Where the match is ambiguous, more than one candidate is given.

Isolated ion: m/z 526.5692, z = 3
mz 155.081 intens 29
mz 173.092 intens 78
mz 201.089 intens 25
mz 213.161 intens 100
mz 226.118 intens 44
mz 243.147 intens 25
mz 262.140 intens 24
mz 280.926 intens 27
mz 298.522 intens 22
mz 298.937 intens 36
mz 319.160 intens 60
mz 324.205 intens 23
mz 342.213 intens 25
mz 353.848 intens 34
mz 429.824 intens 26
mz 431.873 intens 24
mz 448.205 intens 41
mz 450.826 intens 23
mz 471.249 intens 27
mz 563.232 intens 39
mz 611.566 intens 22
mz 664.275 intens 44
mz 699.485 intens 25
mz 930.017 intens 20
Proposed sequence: AENKVENETDEGDK
Probability: 90%
Alternatives: nothing close
Modifications: none
Mass error: +0.3 ppm
Precursor neutral mass: 1576.686 Da
Stretches of unproven order: A1-E2, N3-E8, D13-K14
Explained peaks: 173.092 (a2), 201.089 (b2), 262.140 (y2), 319.160 (y3), 342.213 (int(NKV)), 448.205 (y4), 563.232 (y5), 664.275 (y6)

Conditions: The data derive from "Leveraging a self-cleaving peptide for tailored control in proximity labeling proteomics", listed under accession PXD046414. The sample comes from Homo sapiens. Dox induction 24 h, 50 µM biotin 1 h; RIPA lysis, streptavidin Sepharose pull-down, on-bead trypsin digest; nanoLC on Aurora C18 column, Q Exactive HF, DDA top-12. Recorded for this sample: material: cells; extract: streptavidin pull-down of biotinylated proteins. The digest was prepared with trypsin. The spectra were recorded on Q Exactive HF. Fragment m/z values are singly charged equivalents where a charge could be assigned, and as recorded otherwise.